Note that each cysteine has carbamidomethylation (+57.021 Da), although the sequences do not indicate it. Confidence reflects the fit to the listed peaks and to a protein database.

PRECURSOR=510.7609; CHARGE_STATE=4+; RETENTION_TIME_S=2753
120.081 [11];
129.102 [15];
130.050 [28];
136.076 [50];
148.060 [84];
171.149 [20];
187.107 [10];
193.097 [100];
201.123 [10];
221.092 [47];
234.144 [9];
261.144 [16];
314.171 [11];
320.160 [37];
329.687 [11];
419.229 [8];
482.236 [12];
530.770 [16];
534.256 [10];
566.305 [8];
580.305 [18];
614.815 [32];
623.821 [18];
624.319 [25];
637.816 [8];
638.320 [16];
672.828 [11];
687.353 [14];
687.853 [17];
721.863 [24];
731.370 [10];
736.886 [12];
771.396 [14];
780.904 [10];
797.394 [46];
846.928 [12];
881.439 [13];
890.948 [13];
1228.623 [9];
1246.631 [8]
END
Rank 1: GYVVDPLGKHHFENVSIE (90%)
Mods: none
Molecular formula: C93H138N24O28
Precursor mass error: +1.6 ppm
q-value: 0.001
Peaks accounted for: 120.081 F immonium, 130.050 y(1)-18, 136.076 Y immonium, 148.060 y(1), 187.107 internal-VS, 193.097 a(2), 201.123 internal-SI, 221.092 b(2), 261.144 y(2), 314.171 internal-VVD, 320.160 b(3), 419.229 b(4), 534.256 b(5), 731.370 b(13)-18^2+, 797.394 b(14)^2+, 846.928 b(15)^2+, 881.439 b(16)-18^2+

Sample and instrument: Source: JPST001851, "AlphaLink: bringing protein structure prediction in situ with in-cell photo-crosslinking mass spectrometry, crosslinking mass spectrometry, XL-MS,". Source organism: Escherichia coli. Proteins were digested with trypsin. Measurements were performed with Orbitrap Fusion Lumos as the instrument.